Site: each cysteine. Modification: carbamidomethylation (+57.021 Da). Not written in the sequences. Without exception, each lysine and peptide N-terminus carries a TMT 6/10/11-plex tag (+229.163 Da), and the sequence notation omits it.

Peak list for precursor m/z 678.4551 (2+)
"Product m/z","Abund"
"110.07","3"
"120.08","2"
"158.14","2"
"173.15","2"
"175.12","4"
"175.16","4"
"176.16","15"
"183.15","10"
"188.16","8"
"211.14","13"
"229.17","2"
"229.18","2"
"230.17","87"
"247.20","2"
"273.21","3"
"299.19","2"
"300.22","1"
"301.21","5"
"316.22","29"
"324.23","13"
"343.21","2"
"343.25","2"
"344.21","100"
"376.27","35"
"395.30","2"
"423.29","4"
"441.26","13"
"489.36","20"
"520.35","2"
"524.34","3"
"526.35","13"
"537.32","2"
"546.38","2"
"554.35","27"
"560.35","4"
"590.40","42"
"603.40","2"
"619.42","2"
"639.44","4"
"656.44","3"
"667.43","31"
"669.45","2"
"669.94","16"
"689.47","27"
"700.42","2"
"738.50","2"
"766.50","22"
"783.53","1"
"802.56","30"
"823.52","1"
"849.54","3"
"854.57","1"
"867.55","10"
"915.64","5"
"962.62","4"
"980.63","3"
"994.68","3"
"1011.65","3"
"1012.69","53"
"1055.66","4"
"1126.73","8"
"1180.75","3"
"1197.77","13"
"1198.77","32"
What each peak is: 183.15 int(PI-CO), 211.14 int(PI), 230.17 intact tag, 316.22 a1, 324.23 int(PIL), 344.21 b1, 376.27 y1, 423.29 int(PILV), 441.26 b2, 489.36 y2, 524.34 int(PILVT), 526.35 a3, 537.32 b3-NH3, 554.35 b3, 590.40 y3, 639.44 a4, 667.43 b4, 669.45 precursor-H2O++, 669.94 precursor-NH3++, 689.47 y4, 738.50 a5, 766.50 b5, 802.56 y5, 849.54 b6-H2O, 867.55 b6, 915.64 y6, 962.62 b7-H2O, 980.63 b7, 994.68 y7-H2O, 1012.69 y7
Candidate peptides:
1) NPILVTLK - confident, 99%
Modified residues: only the fixed ones
Precursor error: +0.2 ppm
Matched intensity: 81%
Cleavages seen: 7 of 7
Measured neutral mass: 1354.896 Da

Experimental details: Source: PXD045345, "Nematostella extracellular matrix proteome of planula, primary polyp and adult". Taxon: Nematostella vectensis. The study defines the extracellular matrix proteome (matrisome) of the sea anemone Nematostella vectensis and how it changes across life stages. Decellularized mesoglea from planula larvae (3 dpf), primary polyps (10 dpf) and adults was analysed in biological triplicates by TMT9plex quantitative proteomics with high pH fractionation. Sample details: material: decellularized mesoglea (extracellular matrix). Proteolysis was carried out with trypsin. What were the spectra measured on? Q Exactive.